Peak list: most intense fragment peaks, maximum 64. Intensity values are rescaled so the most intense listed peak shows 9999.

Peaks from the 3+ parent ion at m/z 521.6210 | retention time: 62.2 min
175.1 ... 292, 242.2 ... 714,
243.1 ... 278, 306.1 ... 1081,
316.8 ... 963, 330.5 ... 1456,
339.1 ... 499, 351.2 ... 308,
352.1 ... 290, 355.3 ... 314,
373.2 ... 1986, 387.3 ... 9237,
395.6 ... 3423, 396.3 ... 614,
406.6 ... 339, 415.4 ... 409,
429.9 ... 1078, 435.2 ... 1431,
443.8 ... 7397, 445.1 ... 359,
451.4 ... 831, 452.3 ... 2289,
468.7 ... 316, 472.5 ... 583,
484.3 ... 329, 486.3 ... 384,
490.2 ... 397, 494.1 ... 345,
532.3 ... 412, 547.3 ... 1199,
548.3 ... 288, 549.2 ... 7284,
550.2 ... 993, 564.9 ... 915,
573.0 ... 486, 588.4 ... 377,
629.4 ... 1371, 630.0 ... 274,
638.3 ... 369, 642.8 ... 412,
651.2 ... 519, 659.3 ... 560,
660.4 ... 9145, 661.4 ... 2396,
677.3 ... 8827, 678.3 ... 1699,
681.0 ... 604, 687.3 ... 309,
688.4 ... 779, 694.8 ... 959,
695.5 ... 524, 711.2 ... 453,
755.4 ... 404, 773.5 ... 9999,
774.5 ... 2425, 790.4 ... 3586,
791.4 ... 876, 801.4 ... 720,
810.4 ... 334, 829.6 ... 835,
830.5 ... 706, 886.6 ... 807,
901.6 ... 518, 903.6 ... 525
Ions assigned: b8 773.5, b8 2+ 387.3, b7 660.4, y5 677.3, b9 2+ 443.8, y4 549.2, y6 790.4, y6 2+ 395.6, b8 isotope 774.5, b7 isotope 661.4, y7 2+ 452.3, y5 isotope 678.3, y3 435.2, b12 2+ 629.4, b6 547.3, y2 306.1, y4 isotope 550.2, b13 2+ 694.8, b11 2+ 564.9, y6 isotope 791.4, b9 886.6, y5-H2O 659.3, y7 903.6, y4-NH3 532.3, b8-H2O 755.4, b4 351.2, y1 175.1, b6 isotope 548.3
Peptide call: AAHAPVIIIQNEMR
Conf.: near certain, 99%
Close rivals: none found
Calculated mass: 1561.8399 Da
Precursor mass error: +0.8 ppm
Share of listed intensity explained: 79%
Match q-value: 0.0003
From protein: DNA-directed RNA polymerase subunit beta' (rpoC, Q5ZZS2)
Taxon: Mesomycoplasma hyopneumoniae
Measured neutral mass: 1561.841 Da

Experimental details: The study covers Mesomycoplasma hyopneumoniae 232 and Mycoplasma feriruminatoris. Conditions of this sample: strain: 232; material: cells; medium: Hayflick medium without glucose with 0.5% sodium pyruvate; time: 48 h growth. Digestion: trypsin. Fragmentation by CID; spectra measured on LTQ Orbitrap Velos. Fragment m/z values are accurate only to about 0.5.